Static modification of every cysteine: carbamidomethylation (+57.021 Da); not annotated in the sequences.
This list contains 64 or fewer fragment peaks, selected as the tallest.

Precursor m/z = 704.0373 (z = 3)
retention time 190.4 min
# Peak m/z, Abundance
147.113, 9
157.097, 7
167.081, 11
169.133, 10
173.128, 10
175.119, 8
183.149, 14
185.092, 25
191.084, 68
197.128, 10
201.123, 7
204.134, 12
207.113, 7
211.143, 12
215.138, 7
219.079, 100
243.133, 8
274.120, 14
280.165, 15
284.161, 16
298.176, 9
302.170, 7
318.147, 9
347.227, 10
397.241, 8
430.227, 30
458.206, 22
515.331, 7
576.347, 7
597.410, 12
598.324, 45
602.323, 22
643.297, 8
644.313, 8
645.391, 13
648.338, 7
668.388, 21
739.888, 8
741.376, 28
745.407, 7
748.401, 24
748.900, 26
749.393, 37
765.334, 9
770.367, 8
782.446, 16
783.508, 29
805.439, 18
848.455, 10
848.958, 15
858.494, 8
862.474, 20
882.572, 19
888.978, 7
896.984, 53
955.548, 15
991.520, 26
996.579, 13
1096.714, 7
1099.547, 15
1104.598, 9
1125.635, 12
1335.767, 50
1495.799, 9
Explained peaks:
147.113: y1
191.084: a2
219.079: b2
280.165: int PSI-H2O
284.161: int VPS
298.176: int PSI
318.147: b3
347.227: y3
397.241: int VPSI
458.206: int PSIC
598.324: y16^3+
645.391: y6
668.388: y12^2+
739.888: y13-NH3^2+
748.401: y13^2+
748.900: y13^2+ isotope
782.446: y7
848.455: y15^2+
848.958: y15^2+ isotope
896.984: y16^2+
996.579: y9
1125.635: y10
1335.767: y12
1495.799: y13
Proposed peptides: {"SMVPSICPLETLHNALSLK": 0.99}
PTMs: only the fixed ones
Elemental formula: C92H156N24O28S2
Error: -2.9 ppm
Share of listed intensity explained: 52%
Source protein: Inositol hexakisphosphate and diphosphoinositol-pentakisphosphate kinase 2 (PPIP5K2, O43314)
Neutral mass: 2109.090 Da
Order not fixed by the main ion series: S1-M2, S5-I6, P8-L9, T11-L12, N14-L16, S17-L18

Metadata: Source species: Homo sapiens. The sample: strain: K562; treatment: none (nuclear proteome); extract: nuclear extract, FASP digest; method: label-free, SAX fractionation; fraction: SAX pH 3. Fragmentation mode: HCD.